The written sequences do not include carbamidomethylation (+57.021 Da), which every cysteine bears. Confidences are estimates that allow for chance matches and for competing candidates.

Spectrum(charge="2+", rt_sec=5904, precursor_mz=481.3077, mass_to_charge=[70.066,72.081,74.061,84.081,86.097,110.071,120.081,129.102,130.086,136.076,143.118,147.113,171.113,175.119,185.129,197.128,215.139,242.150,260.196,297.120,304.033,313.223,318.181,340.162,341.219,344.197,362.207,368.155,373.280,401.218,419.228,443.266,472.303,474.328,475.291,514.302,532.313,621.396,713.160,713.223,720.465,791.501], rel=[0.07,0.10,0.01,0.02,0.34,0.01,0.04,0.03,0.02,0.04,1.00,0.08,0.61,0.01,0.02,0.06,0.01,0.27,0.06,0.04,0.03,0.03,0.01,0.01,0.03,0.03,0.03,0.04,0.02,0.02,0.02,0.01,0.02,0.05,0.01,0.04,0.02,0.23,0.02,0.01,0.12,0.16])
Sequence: GLAVFTIIK, confident, 99%
Elemental formula: C47H80N10O11
Calculated mass: 960.6008 Da
Error: +0.0 ppm
Explained intensity: 90%
Bonds covered: 7 of 8
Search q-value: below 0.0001
Residues the ladder does not order: G1-L2
Interpreted peaks: 72.081: Imm-V, 74.061: Imm-T, 84.081: Imm-K-NH3, 86.097: Imm-L/I, 120.081: Imm-F, 129.102: y1-H2O+, 130.086: y1-NH3+, 143.118: a2+, 147.113: y1+, 171.113: b2+, 185.129: internal LA, 197.128: internal TI-H2O, 215.139: internal TI, 242.150: b3+, 260.196: y2+, 313.223: a4+, 318.181: internal AVF, 341.219: b4+, 344.197: internal FTI-H2O, 362.207: internal FTI, 373.280: y3+, 419.228: internal AVFT, 472.303: prec-H2O++, 474.328: y4+, 475.291: internal FTII, 621.396: y5+, 720.465: y6+, 791.501: y7+

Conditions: Source species: Cryptococcus neoformans VNI. Recorded for this sample: strain: clinical isolate 2807 (VNI); material: cytoplasmic protein extract of yeast cells; medium: minimal medium. Digestion enzyme: trypsin. The instrument used was Q Exactive HF.